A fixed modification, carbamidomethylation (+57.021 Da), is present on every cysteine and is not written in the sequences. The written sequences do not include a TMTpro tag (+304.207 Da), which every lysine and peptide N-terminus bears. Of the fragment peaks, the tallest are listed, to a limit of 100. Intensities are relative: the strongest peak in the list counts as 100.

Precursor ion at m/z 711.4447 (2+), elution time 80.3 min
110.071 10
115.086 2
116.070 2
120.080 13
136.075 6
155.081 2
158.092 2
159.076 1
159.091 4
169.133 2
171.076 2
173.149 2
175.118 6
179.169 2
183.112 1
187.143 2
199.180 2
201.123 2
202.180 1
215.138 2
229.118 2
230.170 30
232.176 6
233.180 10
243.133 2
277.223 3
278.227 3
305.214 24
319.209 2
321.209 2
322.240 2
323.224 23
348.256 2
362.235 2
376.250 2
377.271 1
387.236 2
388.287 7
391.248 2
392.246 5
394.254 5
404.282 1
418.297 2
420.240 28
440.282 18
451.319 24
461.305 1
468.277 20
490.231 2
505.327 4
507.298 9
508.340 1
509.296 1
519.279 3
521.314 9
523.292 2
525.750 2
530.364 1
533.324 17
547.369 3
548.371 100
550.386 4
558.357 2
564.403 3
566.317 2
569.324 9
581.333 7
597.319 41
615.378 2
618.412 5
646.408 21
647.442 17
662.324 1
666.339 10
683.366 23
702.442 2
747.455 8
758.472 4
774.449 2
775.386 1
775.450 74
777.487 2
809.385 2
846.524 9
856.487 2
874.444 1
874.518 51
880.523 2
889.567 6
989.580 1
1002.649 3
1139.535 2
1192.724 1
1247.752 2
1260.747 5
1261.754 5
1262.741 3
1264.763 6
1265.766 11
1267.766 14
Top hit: DLLEVPK, probability 0.95
Modified residues: only the fixed ones; Calculated monoisotopic mass: 1420.8787 Da; Mass error: -2.7 ppm; Intensity explained: 50%; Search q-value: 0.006; Protein match: Leiomodin-1 (LMOD1, P29536); Measured neutral mass: 1420.875 Da; Residues the ladder does not order: none
Fragment annotation:
451.319,y1
548.371,y2
647.442,y3
889.567,y5
1002.649,y6
420.240,b1
533.324,b2
646.408,b3
775.450,b4
874.518,b5
530.364,y2-18
758.472,y4-18
392.246,a1
505.327,a2
618.412,a3
747.455,a4
846.524,a5
702.442,prec-18^2
201.123,int(EV-28)
215.138,int(LE-28)
229.118,int(EV)
243.133,int(LE)
305.214,tag ion

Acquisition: The origin of the sample is Homo sapiens. Peptides were generated by digestion with trypsin. Fragmentation was carried out by HCD, with Orbitrap Exploris 480 as the instrument.